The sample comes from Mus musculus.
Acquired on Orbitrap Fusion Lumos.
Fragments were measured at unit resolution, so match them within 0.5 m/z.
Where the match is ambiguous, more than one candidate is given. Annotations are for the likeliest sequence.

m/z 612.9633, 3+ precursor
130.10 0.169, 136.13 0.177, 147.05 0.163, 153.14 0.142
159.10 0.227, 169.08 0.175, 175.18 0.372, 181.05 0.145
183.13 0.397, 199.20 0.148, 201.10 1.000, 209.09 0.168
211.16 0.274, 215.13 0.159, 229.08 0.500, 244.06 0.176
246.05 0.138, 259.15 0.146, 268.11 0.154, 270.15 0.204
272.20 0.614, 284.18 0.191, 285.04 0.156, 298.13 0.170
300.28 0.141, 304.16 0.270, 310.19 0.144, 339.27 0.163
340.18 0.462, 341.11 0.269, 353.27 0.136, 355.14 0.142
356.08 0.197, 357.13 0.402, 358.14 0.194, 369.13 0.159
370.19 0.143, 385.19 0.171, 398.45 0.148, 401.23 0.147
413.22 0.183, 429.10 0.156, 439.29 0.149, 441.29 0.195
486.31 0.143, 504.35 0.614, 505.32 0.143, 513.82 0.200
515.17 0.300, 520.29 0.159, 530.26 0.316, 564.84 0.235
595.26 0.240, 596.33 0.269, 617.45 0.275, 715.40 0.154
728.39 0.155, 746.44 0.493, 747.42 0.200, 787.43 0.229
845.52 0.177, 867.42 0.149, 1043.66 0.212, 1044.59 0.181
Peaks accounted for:
136.13 → Y immonium
175.18 → y1
201.10 → a2
229.08 → b2
272.20 → y2
340.18 → b3-NH3
357.13 → b3
439.29 → y3
504.35 → y4-H3PO4
505.32 → y4-H3PO4 iso1
617.45 → y5-H3PO4
715.40 → y5
746.44 → y6-H3PO4
747.42 → y6-H3PO4 iso1
Peptide candidates: {"DLQPLEPTVELYS[Phospho]PR": "secure, 99%"}
Modifications: phosphorylation on S13
Molecular formula: C79H126N19O29P
Calculated mass: 1835.8706 Da
Mass error: -1.4 ppm
Explained intensity: 37%
Cleavages seen: 6 of 14
Protein: Tau-tubulin kinase 2 (Ttbk2, Q3UVR3)
Position in protein: 694-708
Taxon: Mus musculus